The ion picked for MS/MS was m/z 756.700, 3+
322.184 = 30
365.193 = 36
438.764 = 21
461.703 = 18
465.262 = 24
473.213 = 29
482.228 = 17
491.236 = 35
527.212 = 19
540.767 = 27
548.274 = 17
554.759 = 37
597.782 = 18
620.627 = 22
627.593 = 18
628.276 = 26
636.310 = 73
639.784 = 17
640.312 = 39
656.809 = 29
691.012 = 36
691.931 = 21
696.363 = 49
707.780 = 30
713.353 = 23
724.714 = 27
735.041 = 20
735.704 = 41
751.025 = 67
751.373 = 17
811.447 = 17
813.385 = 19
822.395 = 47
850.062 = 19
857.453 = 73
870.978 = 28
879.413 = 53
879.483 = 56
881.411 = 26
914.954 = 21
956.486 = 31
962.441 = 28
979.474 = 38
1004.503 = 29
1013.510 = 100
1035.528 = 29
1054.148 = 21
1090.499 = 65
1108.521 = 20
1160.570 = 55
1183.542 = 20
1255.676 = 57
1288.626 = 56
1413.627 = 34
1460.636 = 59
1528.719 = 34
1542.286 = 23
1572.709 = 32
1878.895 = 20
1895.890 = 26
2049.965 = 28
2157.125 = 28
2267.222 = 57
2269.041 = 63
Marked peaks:
mz,ion
696.363,y6
956.486,y8 +M[Oxidation]L
1013.510,y9 +G
1160.570,y10 +F
1288.626,y11 +Q
365.193,b3 +LNH
636.310,b6 +VGD
822.395,b7 +W
879.413,b8 +G
1108.521,b10 +TQ
554.759,b10(2+)
656.809,b12(2+) +FG
1572.709,b14 +M[Oxidation]L
962.441,b9-H2O
482.228,b9-NH3(2+)
1090.499,b10-H2O
751.025,prec-NH3(3+)
473.213,int WGTQ
Call: LNHVGDWGTQFGM[Oxidation]LIAHLQD [strong]
Modifications: oxidation on M13 | Elemental formula: C101H150N28O30S | Calculated mass: 2267.0793 Da | Backbone bonds with an ion: 9 of 19 | Observed mass: 2267.078 Da | Specificity: one end was not made by the enzyme

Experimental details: Sample origin: Mus musculus. Sample conditions: treatment: proximity-dependent biotinylation of Lima1 interactors; extract: anti-biotin antibody enrichment of biotinylated peptides. The digesting enzyme was trypsin. The instrument used was timsTOF Pro. Multiply charged fragments may be listed at their singly charged m/z, since the data were charge-deconvoluted.